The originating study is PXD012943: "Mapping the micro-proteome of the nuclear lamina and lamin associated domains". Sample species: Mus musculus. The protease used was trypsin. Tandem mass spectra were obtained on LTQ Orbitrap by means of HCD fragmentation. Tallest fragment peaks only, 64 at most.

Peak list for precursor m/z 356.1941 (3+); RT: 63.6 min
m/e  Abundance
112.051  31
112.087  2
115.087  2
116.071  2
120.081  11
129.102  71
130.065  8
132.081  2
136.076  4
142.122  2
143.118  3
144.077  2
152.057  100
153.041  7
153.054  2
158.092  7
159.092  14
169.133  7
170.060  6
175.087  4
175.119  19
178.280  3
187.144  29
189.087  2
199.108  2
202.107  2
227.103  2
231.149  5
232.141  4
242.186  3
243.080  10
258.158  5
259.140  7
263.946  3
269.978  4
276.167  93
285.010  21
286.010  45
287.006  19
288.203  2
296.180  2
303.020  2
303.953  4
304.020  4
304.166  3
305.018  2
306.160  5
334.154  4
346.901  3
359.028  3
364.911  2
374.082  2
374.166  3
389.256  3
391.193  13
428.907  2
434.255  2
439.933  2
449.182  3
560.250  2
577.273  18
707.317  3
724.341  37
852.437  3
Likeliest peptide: TLKFWDTR
Confidence in the match: confident
Modified residues: none
Chemical formula: C50H75N13O13
Monoisotopic mass: 1065.5607 Da
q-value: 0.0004
Neutral mass: 1065.560 Da
Peak labels:
y1: 175.119
y2: 276.167
y3: 391.193
y4: 577.273
y5: 724.341
y6: 852.437
y1-NH3: 158.092
y2-H2O: 258.158
y2-NH3: 259.140
y3-NH3: 374.166
y4-NH3: 560.250
y5-NH3: 707.317
a2: 187.144
internal-LKF: 389.256
internal-FWD: 449.182
immonium R-NH3: 112.087
immonium F: 120.081
immonium W: 159.092